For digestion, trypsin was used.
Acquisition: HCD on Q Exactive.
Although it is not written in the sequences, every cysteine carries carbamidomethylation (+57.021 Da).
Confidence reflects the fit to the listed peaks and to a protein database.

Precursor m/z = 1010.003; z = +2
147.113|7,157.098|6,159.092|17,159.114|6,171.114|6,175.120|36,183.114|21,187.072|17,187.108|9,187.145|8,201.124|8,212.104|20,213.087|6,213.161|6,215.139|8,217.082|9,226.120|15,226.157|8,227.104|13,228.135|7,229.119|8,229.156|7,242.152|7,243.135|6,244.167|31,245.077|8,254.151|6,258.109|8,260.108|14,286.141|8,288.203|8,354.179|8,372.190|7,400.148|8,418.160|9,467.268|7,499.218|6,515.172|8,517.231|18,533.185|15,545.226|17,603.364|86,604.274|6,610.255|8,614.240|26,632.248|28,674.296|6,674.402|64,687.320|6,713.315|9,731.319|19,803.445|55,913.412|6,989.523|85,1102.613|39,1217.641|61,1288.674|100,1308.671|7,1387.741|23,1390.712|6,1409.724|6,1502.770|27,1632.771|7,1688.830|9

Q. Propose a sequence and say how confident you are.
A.
- VSGSGEDVADLWEAPFAIR (very high)

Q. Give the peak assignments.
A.
159.092 → imm W
159.114 → a2
171.114 → int(VA)
175.120 → y1
187.072 → int(GE)
187.108 → b2
201.124 → int(DL-CO)
217.082 → int(ED-CO)
226.120 → b3-H2O
229.119 → int(DL)
245.077 → int(ED)
286.141 → int(DVA)
288.203 → y2
499.218 → b6-H2O
517.231 → b6
603.364 → y5
614.240 → b7-H2O
632.248 → b7
674.402 → y6
713.315 → b8-H2O
731.319 → b8
803.445 → y7
989.523 → y8
1102.613 → y9
1217.641 → y10
1288.674 → y11
1387.741 → y12
1502.770 → y13
1688.830 → y15

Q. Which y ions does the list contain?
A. y1, y2, y5, y6, y7, y8, y9, y10, y11, y12, y13 and y15.